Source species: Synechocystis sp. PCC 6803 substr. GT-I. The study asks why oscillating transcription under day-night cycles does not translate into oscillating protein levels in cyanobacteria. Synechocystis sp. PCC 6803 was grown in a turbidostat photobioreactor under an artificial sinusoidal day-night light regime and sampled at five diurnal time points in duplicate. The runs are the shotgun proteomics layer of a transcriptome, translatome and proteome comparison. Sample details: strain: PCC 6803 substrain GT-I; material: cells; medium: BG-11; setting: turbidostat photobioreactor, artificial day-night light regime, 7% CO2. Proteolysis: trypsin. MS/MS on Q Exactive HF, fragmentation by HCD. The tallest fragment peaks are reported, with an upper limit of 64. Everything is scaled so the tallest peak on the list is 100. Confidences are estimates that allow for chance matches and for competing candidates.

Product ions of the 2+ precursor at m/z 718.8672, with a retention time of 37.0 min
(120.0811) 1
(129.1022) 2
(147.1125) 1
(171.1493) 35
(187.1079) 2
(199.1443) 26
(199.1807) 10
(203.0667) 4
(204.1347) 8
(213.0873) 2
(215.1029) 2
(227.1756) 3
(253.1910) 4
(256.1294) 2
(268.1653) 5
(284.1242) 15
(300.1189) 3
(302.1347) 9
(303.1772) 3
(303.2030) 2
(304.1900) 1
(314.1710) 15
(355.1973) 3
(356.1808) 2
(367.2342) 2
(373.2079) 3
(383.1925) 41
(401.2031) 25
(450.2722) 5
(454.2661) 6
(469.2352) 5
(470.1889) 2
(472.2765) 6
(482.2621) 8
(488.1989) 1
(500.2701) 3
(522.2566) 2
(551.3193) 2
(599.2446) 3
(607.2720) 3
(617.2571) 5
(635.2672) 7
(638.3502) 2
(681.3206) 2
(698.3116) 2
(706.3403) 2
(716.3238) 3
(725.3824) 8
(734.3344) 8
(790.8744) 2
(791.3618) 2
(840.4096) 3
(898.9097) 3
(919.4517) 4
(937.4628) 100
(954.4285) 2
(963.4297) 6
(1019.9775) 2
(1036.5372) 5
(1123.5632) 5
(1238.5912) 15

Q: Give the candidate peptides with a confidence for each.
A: VVDSVPDSSTFVGK
Posterior probability: 99%

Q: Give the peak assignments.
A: immonium F at 120.0811 | y1-H2O at 129.1022 | y1 at 147.1125 | a2 at 171.1493 | y2-NH3 at 187.1079 | b2 at 199.1443 | int(DS) at 203.0667 | y2 at 204.1347 | int(PD) at 213.0873 | int(VD) at 215.1029 | int(VDS-H2O) at 284.1242 | int(PDS) at 300.1189 | int(VDS) at 302.1347 | y3 at 303.2030 | b3 at 314.1710 | a4 at 373.2079 | b4-H2O at 383.1925 | b4 at 401.2031 | y4 at 450.2722 | y9^2+ at 469.2352 | a5 at 472.2765 | b5-H2O at 482.2621 | int(PDSST) at 488.1989 | b5 at 500.2701 | y5 at 551.3193 | int(PDSSTF) at 635.2672 | y6 at 638.3502 | y7 at 725.3824 | y8 at 840.4096 | y9-H2O at 919.4517 | y9 at 937.4628 | y10 at 1036.5372 | y11 at 1123.5632 | y12 at 1238.5912